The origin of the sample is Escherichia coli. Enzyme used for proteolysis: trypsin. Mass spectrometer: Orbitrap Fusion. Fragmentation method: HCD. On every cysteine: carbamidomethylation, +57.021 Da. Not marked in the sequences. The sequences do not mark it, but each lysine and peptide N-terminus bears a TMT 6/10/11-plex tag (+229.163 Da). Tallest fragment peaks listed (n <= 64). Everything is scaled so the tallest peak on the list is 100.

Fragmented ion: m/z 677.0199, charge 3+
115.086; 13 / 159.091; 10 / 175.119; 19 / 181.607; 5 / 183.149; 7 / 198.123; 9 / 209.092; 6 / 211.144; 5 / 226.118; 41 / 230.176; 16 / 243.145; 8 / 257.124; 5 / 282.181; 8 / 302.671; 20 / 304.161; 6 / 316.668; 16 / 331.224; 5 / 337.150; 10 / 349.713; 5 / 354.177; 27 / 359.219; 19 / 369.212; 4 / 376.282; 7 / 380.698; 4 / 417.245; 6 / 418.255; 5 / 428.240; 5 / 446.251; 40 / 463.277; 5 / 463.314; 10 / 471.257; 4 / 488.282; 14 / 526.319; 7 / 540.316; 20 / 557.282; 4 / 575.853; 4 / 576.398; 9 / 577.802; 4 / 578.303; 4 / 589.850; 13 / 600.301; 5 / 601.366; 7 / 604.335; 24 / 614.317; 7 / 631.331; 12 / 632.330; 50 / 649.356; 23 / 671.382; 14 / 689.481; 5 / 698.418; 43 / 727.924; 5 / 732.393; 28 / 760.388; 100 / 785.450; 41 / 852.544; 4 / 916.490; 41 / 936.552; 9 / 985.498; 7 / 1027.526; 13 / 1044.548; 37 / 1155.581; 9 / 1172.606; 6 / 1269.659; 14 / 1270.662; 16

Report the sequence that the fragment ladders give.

The precursor ion at m/z 677.0199 carries charge 3+, so its neutral mass is 2028.038 Da.

y series read C-terminus first; origin at water plus a proton (19.018):
y1 175.119: +156.101 = R
y2 304.161: +129.042 = E
y3 417.245: +113.084 = L/I
y4 488.282: +71.037 = A
y5 601.366: +113.084 = L/I
y6 698.418: +97.052 = P
y7 785.450: +87.032 = S
y8 916.490: +131.040 = M
y9 1044.548: +128.058 = Q
y10 1172.606: +128.058 = Q
y11 1269.659: +97.053 = P
From: last y ion; to: whole peptide (MH+); difference: 759.39 = an open gap

b ladder, starting at 1.007 for a proton, read from the N-terminus:
b ion 632.330: +631.323 = an open gap
b ion 760.388: +128.058 = Q
b ion 985.498: +225.110 = possibly P + Q (order not shown)

Combined: {631.323}QPQQMSPLALER. These steps give only the mass of each gap. L = Leu or Ile.

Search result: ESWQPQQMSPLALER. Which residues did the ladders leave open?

631.323 Da is (+229.16)-ESW, whose residues add up to 631.317.
The peptide's calculated mass is 2028.030 Da.

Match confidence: 99%
Fragment annotation: 175.12 y(1) +R, 304.16 y(2) +E, 417.25 y(3) +L, 488.28 y(4) +A, 601.37 y(5) +L, 698.42 y(6) +P, 349.71 y(6)++, 785.45 y(7) +S, 916.49 y(8) +M, 1044.55 y(9) +Q, 1172.61 y(10) +Q, 1269.66 y(11) +P, 632.33 b(3) +ESW, 760.39 b(4) +Q, 985.50 b(6) +PQ, 471.26 y(4)-NH3, 1027.53 y(9)-NH3, 1155.58 y(10)-NH3, 577.80 y(10)-H2O++, 614.32 b(3)-H2O, 183.15 PL-CO internal, 198.12 QP-CO internal, 211.14 PL internal, 226.12 QP internal, 257.12 QQ internal, 282.18 PLA internal, 354.18 QPQ internal, 369.21 SPLA internal, 159.09 imm. W, 578.30 y(10)-H2O++ isotope, 1270.66 y(11) isotope